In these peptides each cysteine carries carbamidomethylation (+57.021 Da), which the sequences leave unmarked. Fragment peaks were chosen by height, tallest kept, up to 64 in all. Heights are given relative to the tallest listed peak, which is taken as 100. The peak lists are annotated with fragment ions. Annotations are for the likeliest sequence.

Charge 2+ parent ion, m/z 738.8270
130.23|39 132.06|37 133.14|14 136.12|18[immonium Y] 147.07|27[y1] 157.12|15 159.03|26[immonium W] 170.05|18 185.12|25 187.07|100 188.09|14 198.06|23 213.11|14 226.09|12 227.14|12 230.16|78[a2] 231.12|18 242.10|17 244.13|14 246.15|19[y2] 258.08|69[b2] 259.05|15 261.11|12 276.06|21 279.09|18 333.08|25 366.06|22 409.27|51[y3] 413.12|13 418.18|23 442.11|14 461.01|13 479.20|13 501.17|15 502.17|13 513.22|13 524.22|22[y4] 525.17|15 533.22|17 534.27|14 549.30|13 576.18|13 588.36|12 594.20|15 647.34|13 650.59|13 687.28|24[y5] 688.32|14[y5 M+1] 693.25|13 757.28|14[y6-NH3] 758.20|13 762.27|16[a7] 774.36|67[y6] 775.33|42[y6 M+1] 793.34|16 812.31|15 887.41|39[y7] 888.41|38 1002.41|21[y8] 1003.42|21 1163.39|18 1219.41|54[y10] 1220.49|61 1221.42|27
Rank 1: AWGCDLSYDYVK
Certainty: 99%
PTMs: only the fixed ones | Precursor error: +0.2 ppm | Intensity explained: 39% | Cleavages seen: 9 of 11 | Residues whose order the peaks leave open: A1-W2, G3-C4

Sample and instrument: Sample species: Trichodesmium erythraeum IMS101. Sample details: strain: IMS101. enzyme=trypsin. Analysis was carried out on Orbitrap Fusion. Expect fragment mass errors of up to 0.5 m/z.